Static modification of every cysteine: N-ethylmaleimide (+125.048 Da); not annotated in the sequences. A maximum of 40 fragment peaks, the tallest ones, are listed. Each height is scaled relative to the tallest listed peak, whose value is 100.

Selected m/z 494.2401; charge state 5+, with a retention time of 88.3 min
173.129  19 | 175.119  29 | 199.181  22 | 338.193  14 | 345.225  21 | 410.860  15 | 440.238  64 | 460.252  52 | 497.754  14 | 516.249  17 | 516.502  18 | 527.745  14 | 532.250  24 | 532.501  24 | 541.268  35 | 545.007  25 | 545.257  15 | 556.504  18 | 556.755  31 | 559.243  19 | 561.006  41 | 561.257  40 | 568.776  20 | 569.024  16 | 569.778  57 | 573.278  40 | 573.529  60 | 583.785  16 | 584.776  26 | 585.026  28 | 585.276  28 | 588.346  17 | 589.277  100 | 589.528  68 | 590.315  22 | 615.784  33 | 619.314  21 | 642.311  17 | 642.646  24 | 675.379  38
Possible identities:
  ILDHSM[+15.9949]RDVM[+15.9949]VGSDGFSKDAVR, probability 90%
PTMs: oxidation on M6 and oxidation on M10; Chemical formula: C102H167N31O36S2; Precursor error: +0.4 ppm; Bond coverage: 10 of 21; Organism: Drosophila melanogaster; Precursor neutral mass: 2466.164 Da; Residues whose order the peaks leave open: I1-M10, G15-F16, A20-V21
Annotation:
173.129  19 (unknown) | 175.119  29 (y1) | 199.181  22 (a2) | 338.193  14 (y6²⁺) | 345.225  21 (y3) | 410.860  15 (b10³⁺) | 440.238  64 (y8²⁺) | 460.252  52 (y4) | 497.754  14 (y9²⁺) | 516.249  17 (unknown) | 516.502  18 (unknown) | 527.745  14 (unknown) | 532.250  24 (unknown) | 532.501  24 (unknown) | 541.268  35 (y10²⁺) | 545.007  25 (unknown) | 545.257  15 (unknown) | 556.504  18 (unknown) | 556.755  31 (unknown) | 559.243  19 (unknown) | 561.006  41 (unknown) | 561.257  40 (unknown) | 568.776  20 (unknown) | 569.024  16 (unknown) | 569.778  57 (y11²⁺) | 573.278  40 (unknown) | 573.529  60 (unknown) | 583.785  16 (unknown) | 584.776  26 (unknown) | 585.026  28 (unknown) | 585.276  28 (unknown) | 588.346  17 (y5) | 589.277  100 (unknown) | 589.528  68 (unknown) | 590.315  22 (unknown) | 615.784  33 (b10²⁺) | 619.314  21 (y12²⁺) | 642.311  17 (unknown) | 642.646  24 (unknown) | 675.379  38 (y6)

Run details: Sample origin: Drosophila melanogaster. Experimental condition: strain: S2R+; material: cells; genotype: control knockdown (lacZ dsRNA). The proteins were cleaved with trypsin. MS2 spectra: HCD, acquired on Q Exactive Plus.